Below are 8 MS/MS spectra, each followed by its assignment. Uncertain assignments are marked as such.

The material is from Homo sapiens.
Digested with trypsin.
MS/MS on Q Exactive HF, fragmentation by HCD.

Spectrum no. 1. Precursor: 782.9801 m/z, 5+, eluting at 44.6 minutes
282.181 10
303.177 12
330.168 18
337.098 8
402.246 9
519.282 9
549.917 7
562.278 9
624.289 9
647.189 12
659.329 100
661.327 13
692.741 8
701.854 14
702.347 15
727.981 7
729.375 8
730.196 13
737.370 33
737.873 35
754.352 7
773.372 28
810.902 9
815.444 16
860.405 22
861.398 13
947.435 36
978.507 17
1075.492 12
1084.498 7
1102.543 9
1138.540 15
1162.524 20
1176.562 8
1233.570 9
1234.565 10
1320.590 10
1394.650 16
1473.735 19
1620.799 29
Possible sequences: {"LLYEIQNRDEQAFPALSSSSVNQSASQSSNPC(+57.02)VQR": "90%"}
Residues the ladder does not order: L1-E4, I5-Q11, P14-Q23, Q34-R35
Fragment annotation:
282.18,internal PAL
303.18,y2
330.17,y5++
402.25,y3
519.28,b4
562.28,y4
659.33,y5
701.85,b11++
737.37,b12++
737.87,b12++ M+1
773.37,y6
810.90,b13++
860.41,y7
947.44,y8
1075.49,y9
1162.52,y10
1233.57,y11
1234.57,y11 M+1
1320.59,y12
1473.74,b12
1620.80,b13

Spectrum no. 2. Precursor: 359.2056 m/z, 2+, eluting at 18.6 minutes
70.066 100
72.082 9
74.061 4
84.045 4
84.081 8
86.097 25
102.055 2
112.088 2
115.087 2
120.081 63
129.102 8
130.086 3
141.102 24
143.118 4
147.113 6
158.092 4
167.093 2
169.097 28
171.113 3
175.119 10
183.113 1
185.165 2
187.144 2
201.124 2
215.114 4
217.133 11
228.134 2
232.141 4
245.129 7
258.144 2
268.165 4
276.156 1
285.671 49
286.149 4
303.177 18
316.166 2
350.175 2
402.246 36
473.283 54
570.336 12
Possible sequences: {"FPAVAGR": "99%"}
Residues the ladder does not order: none
Fragment annotation:
70.07,imm. P
72.08,imm. V
112.09,imm. R-NH3
120.08,imm. F
141.10,internal PA-CO
143.12,internal AV-CO
158.09,y1-NH3
169.10,internal PA
171.11,internal AV
175.12,y1
215.11,y2-NH3
217.13,a2
228.13,internal VAG
232.14,y2
245.13,b2
268.17,internal PAV
285.67,y6++
286.15,y3-NH3
303.18,y3
316.17,b3
402.25,y4
473.28,y5
570.34,y6

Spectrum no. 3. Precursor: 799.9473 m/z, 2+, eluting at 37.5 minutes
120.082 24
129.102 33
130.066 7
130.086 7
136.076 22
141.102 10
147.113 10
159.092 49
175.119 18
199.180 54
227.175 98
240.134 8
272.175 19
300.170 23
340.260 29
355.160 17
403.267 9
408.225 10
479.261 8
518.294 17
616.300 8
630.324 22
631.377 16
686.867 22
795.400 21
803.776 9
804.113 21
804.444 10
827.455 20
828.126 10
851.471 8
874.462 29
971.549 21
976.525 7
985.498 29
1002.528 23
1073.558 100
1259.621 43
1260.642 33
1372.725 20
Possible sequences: {"LLLWAQNELDQKK": "99%"}
Residues the ladder does not order: N7-E8, Q11-K12
Fragment annotation:
129.10,y1-H2O
130.09,y1-NH3
147.11,y1
159.09,imm. W
199.18,a2
227.18,b2
272.18,internal LW-CO
300.17,internal LW
340.26,b3
403.27,y3
518.29,y4
630.32,y10++
631.38,y5
686.87,y11++
874.46,y7
985.50,y8-NH3
1002.53,y8
1073.56,y9
1372.73,y11

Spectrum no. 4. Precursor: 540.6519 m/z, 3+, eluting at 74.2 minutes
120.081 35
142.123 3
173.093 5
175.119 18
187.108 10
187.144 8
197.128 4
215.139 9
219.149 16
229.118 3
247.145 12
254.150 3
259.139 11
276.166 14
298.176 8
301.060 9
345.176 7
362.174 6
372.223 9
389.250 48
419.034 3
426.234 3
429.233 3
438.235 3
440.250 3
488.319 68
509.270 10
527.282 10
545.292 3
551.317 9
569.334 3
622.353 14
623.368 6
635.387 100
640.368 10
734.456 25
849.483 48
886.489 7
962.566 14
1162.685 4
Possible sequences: {"LTTAASLLDVFVLTR": "99%"}
Residues the ladder does not order: L1-T2, T3-A5
Fragment annotation:
120.08,imm. F
173.09,internal TA
175.12,y1
187.14,a2
197.13,b2-H2O
215.14,b2
219.15,internal VF-CO
229.12,internal LD
247.15,internal VF
259.14,y2-NH3
276.17,y2
298.18,b3-H2O
345.18,internal TTAA
362.17,internal DVF
372.22,y3-NH3
389.25,y3
429.23,internal SLLD
440.25,b5-H2O
488.32,y4
527.28,b6-H2O
545.29,b6
635.39,y5
640.37,b7-H2O
734.46,y6
849.48,y7
886.49,b9
962.57,y8
1162.69,y10

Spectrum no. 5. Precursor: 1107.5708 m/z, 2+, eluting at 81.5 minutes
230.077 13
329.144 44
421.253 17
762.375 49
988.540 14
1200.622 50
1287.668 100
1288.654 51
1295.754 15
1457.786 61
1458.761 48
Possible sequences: {"NDVLDSLGISPDLLPEDFVR": "90%"}
Residues the ladder does not order: N1-D2, L4-I9, P11-D12, P15-D17, F18-R20
Fragment annotation:
230.08,b2
329.14,b3
421.25,y3
762.38,y6
988.54,y8
1200.62,y10
1287.67,y11

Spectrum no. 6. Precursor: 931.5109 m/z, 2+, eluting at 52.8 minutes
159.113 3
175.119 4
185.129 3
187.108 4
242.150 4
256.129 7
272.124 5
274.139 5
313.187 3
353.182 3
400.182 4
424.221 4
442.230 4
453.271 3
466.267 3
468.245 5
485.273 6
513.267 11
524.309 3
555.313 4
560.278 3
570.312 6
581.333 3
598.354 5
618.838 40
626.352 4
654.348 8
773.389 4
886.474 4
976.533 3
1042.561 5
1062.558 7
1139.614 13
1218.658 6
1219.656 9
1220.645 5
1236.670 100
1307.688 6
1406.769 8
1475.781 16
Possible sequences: {"SVSIPAPAYYAHLVAFR": "55%", "SVSIPAAPYYAHLVAFR": "35%"}
The peaks leave doubt about the order of one residue pair.
Fragment annotation for the leading candidate:
159.11,a2
175.12,y1
187.11,b2
256.13,b3-H2O
274.14,b3
466.27,b5-H2O
555.31,b6
654.35,y11++
886.47,b9
976.53,y8
1307.69,y11
1475.78,y13

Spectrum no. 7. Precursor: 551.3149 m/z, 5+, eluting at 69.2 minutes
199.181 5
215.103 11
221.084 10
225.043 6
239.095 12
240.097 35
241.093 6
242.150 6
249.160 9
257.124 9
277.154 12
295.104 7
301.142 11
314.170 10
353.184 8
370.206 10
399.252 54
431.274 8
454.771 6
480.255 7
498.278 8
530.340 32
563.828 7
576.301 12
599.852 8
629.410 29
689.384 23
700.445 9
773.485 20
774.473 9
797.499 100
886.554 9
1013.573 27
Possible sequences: {"IYVAELIQQLQQQALSEPAVVQKR": "90%"}
Residues the ladder does not order: I1-Y2, V3-E5, I7-A14, S16-E17, Q22-R24
Fragment annotation:
242.15,internal IQ
249.16,a2
257.12,internal QQ
277.15,b2
314.17,internal AEL
370.21,internal IQQ
399.25,y7++
431.27,y3
454.77,y8-H2O++
498.28,y9-H2O++
530.34,y4
563.83,y10++
576.30,b5
629.41,y5
689.38,b6
700.45,y6
797.50,y7
1013.57,y9

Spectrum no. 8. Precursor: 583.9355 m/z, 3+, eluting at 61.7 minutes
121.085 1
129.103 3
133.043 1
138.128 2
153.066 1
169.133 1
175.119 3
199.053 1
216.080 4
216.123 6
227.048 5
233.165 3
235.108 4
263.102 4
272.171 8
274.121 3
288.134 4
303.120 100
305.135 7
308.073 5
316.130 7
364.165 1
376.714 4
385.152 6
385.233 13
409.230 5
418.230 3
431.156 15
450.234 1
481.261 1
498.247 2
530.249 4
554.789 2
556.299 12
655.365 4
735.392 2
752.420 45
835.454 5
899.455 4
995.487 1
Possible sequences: {"(-17.03)-QGFDFLC(+57.02)M(+15.99)PVFHPR": "99%"}
Residues the ladder does not order: Q1-F3, F5-L6
Fragment annotation:
133.04,imm. C(cam)
175.12,y1
272.17,y2
288.13,a3
316.13,b3
376.71,y6++
409.23,y3
418.23,y7-CH4SO++
431.16,b4
450.23,y7++
498.25,y8-CH4SO++
530.25,y8++
556.30,y4
655.37,y5
735.39,y6-NH3
752.42,y6
835.45,y7-CH4SO
899.46,y7
995.49,y8-CH4SO